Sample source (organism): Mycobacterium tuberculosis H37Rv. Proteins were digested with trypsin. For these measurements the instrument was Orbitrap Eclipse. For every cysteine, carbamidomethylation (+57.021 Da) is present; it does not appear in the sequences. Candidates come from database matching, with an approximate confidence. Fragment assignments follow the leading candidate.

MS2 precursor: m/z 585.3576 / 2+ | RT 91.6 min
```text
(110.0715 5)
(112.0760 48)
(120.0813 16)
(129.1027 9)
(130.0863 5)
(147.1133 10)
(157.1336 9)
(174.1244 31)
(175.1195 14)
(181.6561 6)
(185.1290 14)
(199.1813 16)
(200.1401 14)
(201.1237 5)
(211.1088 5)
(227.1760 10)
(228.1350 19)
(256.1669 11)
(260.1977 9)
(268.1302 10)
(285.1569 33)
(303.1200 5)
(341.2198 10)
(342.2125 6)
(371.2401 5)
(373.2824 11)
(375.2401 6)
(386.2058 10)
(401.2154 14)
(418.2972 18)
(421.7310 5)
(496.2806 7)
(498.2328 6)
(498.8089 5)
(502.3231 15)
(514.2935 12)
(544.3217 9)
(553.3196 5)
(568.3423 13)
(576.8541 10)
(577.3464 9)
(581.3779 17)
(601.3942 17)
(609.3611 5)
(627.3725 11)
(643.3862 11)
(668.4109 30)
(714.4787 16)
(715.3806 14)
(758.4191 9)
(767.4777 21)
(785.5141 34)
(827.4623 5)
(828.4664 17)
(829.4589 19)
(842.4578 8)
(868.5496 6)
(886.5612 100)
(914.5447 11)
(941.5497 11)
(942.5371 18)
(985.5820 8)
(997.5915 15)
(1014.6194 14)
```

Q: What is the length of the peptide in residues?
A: 11 residues long.

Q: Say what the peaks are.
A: 175.12 (y1), 371.24 (y3), 581.38 (y5), 668.41 (y6), 767.48 (y7), 914.54 (y8), 985.58 (y9), 185.13 (b2), 256.17 (b3), 375.24 (y7-18(2+)), 157.13 (a2), 120.08 (F immonium)

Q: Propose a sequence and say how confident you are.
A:
1. LAAFVSPIPVR (99%)
Probably co-isolated: LLIADVGAGLAR/2 at m/z 584.86, with 227.18 (b2), 544.32 (y6), 643.39 (y7), 758.42 (y8), 829.46 (y9), 942.54 (y10)